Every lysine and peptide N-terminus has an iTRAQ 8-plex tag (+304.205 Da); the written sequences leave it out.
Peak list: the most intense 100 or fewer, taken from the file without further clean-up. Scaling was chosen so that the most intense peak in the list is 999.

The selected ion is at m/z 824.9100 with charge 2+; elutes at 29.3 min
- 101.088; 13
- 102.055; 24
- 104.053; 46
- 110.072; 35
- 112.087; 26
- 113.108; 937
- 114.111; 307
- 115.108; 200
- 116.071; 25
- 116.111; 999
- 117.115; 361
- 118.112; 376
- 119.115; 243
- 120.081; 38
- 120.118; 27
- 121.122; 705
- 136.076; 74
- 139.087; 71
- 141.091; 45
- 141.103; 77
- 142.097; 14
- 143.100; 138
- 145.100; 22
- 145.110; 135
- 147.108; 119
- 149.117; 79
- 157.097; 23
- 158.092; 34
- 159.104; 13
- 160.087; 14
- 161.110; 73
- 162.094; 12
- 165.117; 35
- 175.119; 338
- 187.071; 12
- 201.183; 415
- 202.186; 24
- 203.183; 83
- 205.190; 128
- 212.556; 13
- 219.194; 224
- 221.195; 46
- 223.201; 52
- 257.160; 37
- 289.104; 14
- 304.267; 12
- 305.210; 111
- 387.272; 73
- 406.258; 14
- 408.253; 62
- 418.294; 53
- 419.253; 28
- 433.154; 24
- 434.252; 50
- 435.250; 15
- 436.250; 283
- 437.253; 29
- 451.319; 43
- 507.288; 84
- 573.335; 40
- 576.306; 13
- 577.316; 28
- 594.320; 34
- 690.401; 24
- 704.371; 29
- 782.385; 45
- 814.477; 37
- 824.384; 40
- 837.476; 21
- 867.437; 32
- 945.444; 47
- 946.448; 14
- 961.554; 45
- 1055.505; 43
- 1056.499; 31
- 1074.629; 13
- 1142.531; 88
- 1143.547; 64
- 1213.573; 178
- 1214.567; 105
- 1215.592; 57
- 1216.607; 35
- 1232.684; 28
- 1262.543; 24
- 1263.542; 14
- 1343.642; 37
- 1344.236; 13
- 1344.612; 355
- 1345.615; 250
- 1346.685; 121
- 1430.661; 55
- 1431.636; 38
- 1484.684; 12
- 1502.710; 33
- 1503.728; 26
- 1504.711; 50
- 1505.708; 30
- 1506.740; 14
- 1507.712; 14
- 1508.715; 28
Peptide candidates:
1. MASGMYMGELVR	99%
Chemical formula: C63[13C]7H117N18[15N]O20S3
Precursor mass error: -2.1 ppm
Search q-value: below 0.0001
Protein's organism: Acanthochromis polyacanthus
Precursor neutral mass: 1647.805 Da
Order not shown by the fragments: G4-M5, G8-E9, L10-V11
Labelled peaks:
ion	m/z
tag reporter	116.11
tag reporter	113.11
tag reporter	121.12
tag reporter	118.11
tag reporter	117.12
y_1	175.12
tag reporter	114.11
b_1	436.25
tag reporter	119.12
tag reporter	115.11
y_11	1213.57
cleaved tag	305.21
y_11 isotope	1214.57
y_10	1142.53
b_2	507.29
imm(Y)	136.08
y_3	387.27
a_1	408.25
b_6	945.44
imm(M)	104.05
b_5	782.39
y_9	1055.51
y_5	573.34
y_2-NH3	257.16
b_3	594.32
y_1-NH3	158.09
y_7	867.44
y_9 isotope	1056.50
b_1 isotope	437.25
y_6	704.37
tag reporter	120.12
imm(R-NH3)	112.09
imm(E)	102.06
b_9	1262.54
b_9 isotope	1263.54
b_6 isotope	946.45
b_3-H2O	576.31

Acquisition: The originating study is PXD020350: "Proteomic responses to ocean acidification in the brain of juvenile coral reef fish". Organism: Acanthochromis polyacanthus. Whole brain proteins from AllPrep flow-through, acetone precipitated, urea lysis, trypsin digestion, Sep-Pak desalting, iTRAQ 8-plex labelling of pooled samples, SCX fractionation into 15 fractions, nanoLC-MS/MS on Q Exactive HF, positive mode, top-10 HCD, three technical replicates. For digestion, trypsin was used. What were the spectra measured on? Q Exactive HF.